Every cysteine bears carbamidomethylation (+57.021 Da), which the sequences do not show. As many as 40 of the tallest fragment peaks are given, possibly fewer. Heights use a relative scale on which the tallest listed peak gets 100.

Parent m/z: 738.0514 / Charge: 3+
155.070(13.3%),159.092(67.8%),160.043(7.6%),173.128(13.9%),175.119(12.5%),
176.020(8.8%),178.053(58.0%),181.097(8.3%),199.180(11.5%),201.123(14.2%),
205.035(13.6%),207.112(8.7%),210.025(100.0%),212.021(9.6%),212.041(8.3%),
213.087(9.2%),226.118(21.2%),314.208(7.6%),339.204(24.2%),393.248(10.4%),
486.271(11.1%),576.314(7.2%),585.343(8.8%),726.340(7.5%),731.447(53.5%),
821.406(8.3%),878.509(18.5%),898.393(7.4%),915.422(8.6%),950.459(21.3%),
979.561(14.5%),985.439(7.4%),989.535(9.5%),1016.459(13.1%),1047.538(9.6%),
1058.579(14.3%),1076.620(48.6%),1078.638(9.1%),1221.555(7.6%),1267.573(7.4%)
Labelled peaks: y3 +FVK = 393.248 | y6 +PQI = 731.447 | y7 +F = 878.509 | y8 +T = 979.561 | y9 +P = 1076.620 | b8 = 950.459 | b2-H2O = 213.087 | internal PQI = 339.204 | internal FPQI = 486.271 | internal PQIFV = 585.343 | immonium W = 159.092
Likeliest peptide: ETLKNYSNWPTFPQIFVK
Confidence in the match: 0.90
Chemical formula: C106H154N24O28 | Precursor error: -1.8 ppm | Explained intensity: 40% | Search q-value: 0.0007 | Order taken from the database: E1-N8, P13-I15, F16-K18

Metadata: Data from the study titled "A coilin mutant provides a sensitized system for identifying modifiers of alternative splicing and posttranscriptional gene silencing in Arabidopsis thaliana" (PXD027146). Biological source: Arabidopsis thaliana. Experimental condition: strain: Col-0; material: seedlings; time: 2 weeks old. The protein sample was treated with trypsin for digestion. Note that the data were acquired on Q Exactive with HCD fragmentation.